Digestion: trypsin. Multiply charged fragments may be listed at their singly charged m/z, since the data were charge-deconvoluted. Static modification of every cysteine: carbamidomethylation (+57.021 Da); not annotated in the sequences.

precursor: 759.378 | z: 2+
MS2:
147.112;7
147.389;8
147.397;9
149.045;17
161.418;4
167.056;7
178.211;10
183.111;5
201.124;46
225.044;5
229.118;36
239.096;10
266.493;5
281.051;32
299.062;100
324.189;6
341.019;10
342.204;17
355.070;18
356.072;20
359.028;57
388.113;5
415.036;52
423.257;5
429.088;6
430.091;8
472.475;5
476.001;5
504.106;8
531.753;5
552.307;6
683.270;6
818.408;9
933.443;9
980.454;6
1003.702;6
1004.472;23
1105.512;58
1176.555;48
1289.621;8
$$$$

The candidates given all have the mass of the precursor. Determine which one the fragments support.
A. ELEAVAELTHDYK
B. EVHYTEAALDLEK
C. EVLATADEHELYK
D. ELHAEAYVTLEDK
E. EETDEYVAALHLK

Selected: C, EVLATADEHELYK.

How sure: 99%
Annotation: 147.112 (y1); 201.124 (a2); 229.118 (b2); 324.189 (b3-H2O); 342.204 (b3); 423.257 (y3); 552.307 (y4); 818.408 (y6); 933.443 (y7); 1004.472 (y8); 1105.512 (y9); 1176.555 (y10); 1289.621 (y11)